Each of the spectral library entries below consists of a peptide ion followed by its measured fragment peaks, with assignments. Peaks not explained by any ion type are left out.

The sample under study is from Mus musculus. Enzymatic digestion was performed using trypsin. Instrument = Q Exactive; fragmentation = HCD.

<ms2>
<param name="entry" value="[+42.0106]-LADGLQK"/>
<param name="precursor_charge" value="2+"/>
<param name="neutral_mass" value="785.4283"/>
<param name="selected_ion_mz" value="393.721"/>
<mz_array>84.045 84.081 86.097 88.039 101.071 128.107 129.102 130.086 143.117 147.112 171.112 199.143 209.128 227.138 244.092 257.160 258.144 275.170 286.138 342.165 399.186 414.197 428.248 445.276 543.277 560.302 631.339</mz_array>
<intensity_array>0.14 0.27 0.86 0.03 0.12 1.00 0.23 0.11 0.03 0.15 0.03 0.15 0.06 0.04 0.05 0.07 0.16 0.07 0.05 0.02 0.07 0.02 0.02 0.11 0.02 0.13 0.10</intensity_array>
<assignment>"imm. Q-NH3" "imm. K-NH3" "imm. L/I" "imm. D" "imm. Q" "a1" "y1-H2O" "y1-NH3" "internal GL-CO" "y1" "internal GL" "a2" "b2-H2O" "b2" "internal ADG" "y2-H2O" "y2-NH3" "y2" "internal DGL" "b3" "b4" "internal DGLQ" "y4-NH3" "y4" "y5-NH3" "y5" "y6"</assignment>
</ms2>
How sure: very likely, 90%